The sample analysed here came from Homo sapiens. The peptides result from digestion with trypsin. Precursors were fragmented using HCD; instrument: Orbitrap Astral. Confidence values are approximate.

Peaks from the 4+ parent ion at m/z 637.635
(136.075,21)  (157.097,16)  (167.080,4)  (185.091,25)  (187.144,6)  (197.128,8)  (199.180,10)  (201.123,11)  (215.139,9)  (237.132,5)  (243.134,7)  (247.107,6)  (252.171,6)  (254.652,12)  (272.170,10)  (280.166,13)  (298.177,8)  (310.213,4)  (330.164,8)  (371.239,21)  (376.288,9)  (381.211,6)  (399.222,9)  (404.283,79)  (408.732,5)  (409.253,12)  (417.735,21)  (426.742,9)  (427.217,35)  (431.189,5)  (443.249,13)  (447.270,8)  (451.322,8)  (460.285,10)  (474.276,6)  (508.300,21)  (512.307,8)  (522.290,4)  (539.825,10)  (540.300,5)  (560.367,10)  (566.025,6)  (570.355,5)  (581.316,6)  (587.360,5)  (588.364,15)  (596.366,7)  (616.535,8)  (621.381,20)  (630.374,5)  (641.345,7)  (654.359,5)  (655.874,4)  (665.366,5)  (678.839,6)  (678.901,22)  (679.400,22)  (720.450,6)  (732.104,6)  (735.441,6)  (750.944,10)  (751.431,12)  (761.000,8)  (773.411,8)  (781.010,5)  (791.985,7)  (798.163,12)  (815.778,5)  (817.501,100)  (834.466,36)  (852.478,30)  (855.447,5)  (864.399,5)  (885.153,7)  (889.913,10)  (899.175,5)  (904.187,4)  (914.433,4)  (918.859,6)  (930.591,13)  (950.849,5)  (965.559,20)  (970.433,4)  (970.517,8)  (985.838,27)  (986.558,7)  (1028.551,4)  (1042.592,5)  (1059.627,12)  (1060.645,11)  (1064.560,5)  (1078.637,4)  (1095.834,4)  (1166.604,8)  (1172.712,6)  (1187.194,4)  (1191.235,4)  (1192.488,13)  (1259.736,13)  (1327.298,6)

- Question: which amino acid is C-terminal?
  Arginine, symbol R.

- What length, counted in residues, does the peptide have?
  Its length is 20 residues.

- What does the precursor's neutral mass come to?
  2546.511 Da [(m/z − 1.00728) × 4].

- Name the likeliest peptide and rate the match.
  (+304.21)-VPSYTLILPSLELPVLHVPR, 99%

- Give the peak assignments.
  817.50 y7; 404.28 b1; 834.47 b5-H2O; 427.22 int. PSLE; 852.48 b5; 185.09 int. PS; 679.40 y12++ isotope; 678.90 y12++; 136.08 imm. Y; 508.30 y4; 371.24 y3; 965.56 b6; 621.38 y5; 157.10 int. PS-CO; 588.36 b3; 280.17 int. LPS-H2O; 930.59 y8; 443.25 int. SLEL; 1259.74 y11; 254.65 y4++; 1059.63 y9; 409.25 y7++; 751.43 b4; 201.12 int. SL; 1060.65 b7-H2O; 272.17 y2; 560.37 a3; 376.29 a1; 215.14 int. TL; 330.16 int. SLE; 298.18 int. LPS; 197.13 int. PV; 447.27 int. PVLH; 791.99 y14++; 243.13 int. LE; 187.14 int. TL-CO; 720.45 y6; 1172.71 y10; 735.44 y13++; 566.03 y15+++; 540.30 int. PSLEL; 630.37 y11++; 1042.59 y9-NH3; 237.13 int. HV; 570.36 b3-H2O; 1078.64 b7; 1187.19 b19++; 310.21 int. LPV; 167.08 int. PS-H2O